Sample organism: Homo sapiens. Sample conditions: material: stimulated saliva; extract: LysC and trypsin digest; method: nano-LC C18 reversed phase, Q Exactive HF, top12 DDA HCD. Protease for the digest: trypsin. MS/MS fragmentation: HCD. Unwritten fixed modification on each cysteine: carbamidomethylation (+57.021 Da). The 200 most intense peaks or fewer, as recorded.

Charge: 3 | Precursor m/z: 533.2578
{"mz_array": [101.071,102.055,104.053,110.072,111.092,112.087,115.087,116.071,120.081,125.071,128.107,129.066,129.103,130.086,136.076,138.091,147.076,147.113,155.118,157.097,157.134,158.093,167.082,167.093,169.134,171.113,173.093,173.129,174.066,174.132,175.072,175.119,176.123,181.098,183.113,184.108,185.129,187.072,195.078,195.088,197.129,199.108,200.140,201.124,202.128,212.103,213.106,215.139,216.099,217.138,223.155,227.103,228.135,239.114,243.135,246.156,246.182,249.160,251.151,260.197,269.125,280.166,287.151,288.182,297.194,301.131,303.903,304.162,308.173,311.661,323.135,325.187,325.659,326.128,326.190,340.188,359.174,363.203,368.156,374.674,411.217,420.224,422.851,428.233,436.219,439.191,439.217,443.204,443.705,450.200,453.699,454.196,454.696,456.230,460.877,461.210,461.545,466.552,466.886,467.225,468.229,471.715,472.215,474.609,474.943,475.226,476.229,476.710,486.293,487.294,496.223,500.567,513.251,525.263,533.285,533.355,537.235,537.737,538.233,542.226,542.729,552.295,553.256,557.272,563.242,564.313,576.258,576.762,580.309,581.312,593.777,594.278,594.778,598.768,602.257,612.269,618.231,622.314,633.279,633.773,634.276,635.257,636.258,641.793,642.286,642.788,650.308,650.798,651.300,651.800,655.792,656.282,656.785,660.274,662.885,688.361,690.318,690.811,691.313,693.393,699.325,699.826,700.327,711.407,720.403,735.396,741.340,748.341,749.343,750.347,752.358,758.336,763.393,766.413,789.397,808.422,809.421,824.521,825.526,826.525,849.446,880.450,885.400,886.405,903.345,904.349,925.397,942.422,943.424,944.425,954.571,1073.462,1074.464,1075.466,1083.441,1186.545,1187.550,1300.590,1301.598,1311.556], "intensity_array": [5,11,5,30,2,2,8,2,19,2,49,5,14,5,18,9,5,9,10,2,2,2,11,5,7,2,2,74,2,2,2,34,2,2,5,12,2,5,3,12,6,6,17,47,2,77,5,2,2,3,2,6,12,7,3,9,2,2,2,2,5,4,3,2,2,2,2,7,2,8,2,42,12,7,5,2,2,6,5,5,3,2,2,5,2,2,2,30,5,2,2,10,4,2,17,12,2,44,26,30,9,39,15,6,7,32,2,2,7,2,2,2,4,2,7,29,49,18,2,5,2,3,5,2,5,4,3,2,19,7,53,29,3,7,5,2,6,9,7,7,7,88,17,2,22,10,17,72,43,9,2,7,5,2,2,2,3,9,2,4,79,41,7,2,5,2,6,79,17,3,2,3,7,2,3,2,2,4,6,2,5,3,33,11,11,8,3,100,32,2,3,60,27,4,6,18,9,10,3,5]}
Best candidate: VTPNLMGHLCGNQ[+0.9840]R
Probability correct: 0.98
Mods: deamidation on Q13 | Chemical formula: C65H108N22O21S2 | Calculated monoisotopic mass: 1596.7501 Da | Precursor error: +0.9 ppm | Matched intensity: 72% | Backbone bonds with an ion: 11 of 13 | Species: Homo sapiens | Neutral mass: 1596.752 Da | Residues the ladder does not order: V1-T2, G11-N12
Peak identities:
104.053: M immonium
110.072: H immonium
112.087: R-NH3 immonium
158.093: y1-NH3
167.093: int(GH-CO)
171.113: int(TP-CO)
173.129: a2
174.132: a2 M+1
175.119: y1
176.123: y1 M+1
181.098: int(TP-H2O)
183.113: b2-H2O
184.108: int(PN-CO)
195.088: int(GH)
199.108: int(TP)
200.140: int(NL-CO)
201.124: b2
202.128: b2 M+1
212.103: int(PN)
213.106: int(PN) M+1
223.155: int(HL-CO)
228.135: int(NL)
251.151: int(HL)
280.166: b3-H2O
304.162: y2
308.173: int(GHL)
325.187: int(PNL)
326.128: int(MGH)
326.190: int(PNL) M+1
359.174: int(NLM)
374.674: y6++
443.204: y7++
443.705: y7++ M+1
456.230: int(PNLM)
466.552: y12+++
466.886: y12+++ M+1
467.225: y12+++ M+2
471.715: y8++
472.215: y8++ M+1
475.226: y4
476.229: y4 M+1
513.251: int(PNLMG)
537.235: y9++
537.737: y9++ M+1
538.233: y9++ M+2
593.777: y10++
594.278: y10++ M+1
594.778: y10++ M+2
618.231: y5-NH3
635.257: y5
636.258: y5 M+1
642.286: y11-NH3++
642.788: y11-NH3++ M+1
650.308: int(PNLMGH)
650.798: y11++
651.300: y11++ M+1
651.800: y11++ M+2
690.811: y12-NH3++
691.313: y12-NH3++ M+1
699.325: y12++
699.826: y12++ M+1
700.327: y12++ M+2
741.340: y13-NH3++
748.341: y6
749.343: y6 M+1
750.347: y6 M+2
885.400: y7
886.405: y7 M+1
925.397: y8-NH3
942.422: y8
943.424: y8 M+1
944.425: y8 M+2
1073.462: y9
1074.464: y9 M+1
1075.466: y9 M+2
1186.545: y10
1187.550: y10 M+1
1300.590: y11
1301.598: y11 M+1